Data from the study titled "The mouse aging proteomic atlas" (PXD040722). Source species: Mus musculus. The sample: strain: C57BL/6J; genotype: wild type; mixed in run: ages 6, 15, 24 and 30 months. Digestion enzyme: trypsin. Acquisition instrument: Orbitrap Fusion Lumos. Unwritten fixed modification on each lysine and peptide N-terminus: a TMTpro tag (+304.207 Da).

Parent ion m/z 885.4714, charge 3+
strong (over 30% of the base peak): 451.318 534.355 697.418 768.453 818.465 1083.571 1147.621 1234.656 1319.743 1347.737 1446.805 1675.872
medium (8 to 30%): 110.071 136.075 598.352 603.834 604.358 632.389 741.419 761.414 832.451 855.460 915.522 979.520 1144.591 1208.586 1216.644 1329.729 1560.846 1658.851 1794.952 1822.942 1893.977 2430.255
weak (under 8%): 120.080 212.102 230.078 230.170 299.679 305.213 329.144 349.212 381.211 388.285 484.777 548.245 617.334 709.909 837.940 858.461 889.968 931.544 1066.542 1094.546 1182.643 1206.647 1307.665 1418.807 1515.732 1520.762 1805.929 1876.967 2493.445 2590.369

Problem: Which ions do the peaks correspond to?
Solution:
| m/z | ion |
|---|---|
| 451.318 | y1 +K |
| 598.352 | y2 +M[+15.9949] |
| 299.679 | y2++ |
| 761.414 | y3 +Y |
| 381.211 | y3++ |
| 832.451 | y4 +A |
| 979.520 | y5 +F |
| 1094.546 | y6 +D |
| 1208.586 | y7 +N |
| 1307.665 | y8 +V |
| 818.465 | b4 |
| 931.544 | b5 +L |
| 1147.621 | b7 +SE |
| 1234.656 | b8 +S |
| 1347.737 | b9 +I |
| 1446.805 | b10 +V |
| 1560.846 | b11 +N |
| 1675.872 | b12 +D |
| 1822.942 | b13 +F |
| 1893.977 | b14 +A |
| 534.355 | y2-CH4SO |
| 697.418 | y3-CH4SO |
| 349.212 | y3-CH4SO++ |
| 768.453 | y4-CH4SO |
| 915.522 | y5-CH4SO |
| 1144.591 | y7-CH4SO |
| 1216.644 | b8-H2O |
| 1329.729 | b9-H2O |
| 1658.851 | b12-NH3 |
| 1805.929 | b13-NH3 |
| 1876.967 | b14-NH3 |
| 1319.743 | a9 |
| 1418.807 | a10 |
| 1794.952 | a13 |
| 230.078 | internal ND |
| 329.144 | internal VND |
| 120.080 | immonium F |
| 136.075 | immonium Y |
| 305.213 | intact tag |

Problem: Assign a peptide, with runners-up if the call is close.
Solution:
1) RLEDLSESIVNDFAYM[+15.9949]K 99%

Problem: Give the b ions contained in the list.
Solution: b4, b5, b7, b8, b9, b10, b11, b12, b13 and b14.

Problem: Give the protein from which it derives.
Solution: Transmembrane emp24 domain-containing protein 10 (Tmed10, Q9D1D4), residues 153 to 169.